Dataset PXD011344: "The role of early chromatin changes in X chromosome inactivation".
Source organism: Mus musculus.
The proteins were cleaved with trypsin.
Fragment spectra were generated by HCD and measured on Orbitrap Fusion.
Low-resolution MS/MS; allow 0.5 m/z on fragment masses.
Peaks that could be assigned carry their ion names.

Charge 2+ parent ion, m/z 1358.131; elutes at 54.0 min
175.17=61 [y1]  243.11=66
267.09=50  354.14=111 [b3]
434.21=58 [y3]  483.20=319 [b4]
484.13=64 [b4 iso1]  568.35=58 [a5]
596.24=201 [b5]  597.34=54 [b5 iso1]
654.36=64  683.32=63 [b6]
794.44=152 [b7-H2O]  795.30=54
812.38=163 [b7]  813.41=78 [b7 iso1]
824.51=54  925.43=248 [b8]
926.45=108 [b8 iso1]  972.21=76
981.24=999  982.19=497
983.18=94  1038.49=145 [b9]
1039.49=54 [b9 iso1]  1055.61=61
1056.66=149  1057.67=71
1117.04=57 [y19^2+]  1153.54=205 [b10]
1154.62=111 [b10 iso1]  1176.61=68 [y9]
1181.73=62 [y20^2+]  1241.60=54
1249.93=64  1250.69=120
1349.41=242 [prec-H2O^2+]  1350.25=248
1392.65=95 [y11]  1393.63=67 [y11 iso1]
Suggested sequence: SEHEISEIIDGLSEQENNEKQMR
ID confidence: firm, 99%
Could also be: none
Modifications: none
Formula: C110H179N33O45S
Intensity explained: 51%
Cleavages seen: 12 of 22
Residues the ladder does not order: S1-H3, G11-L12, S13-E14, Q15-K20, Q21-M22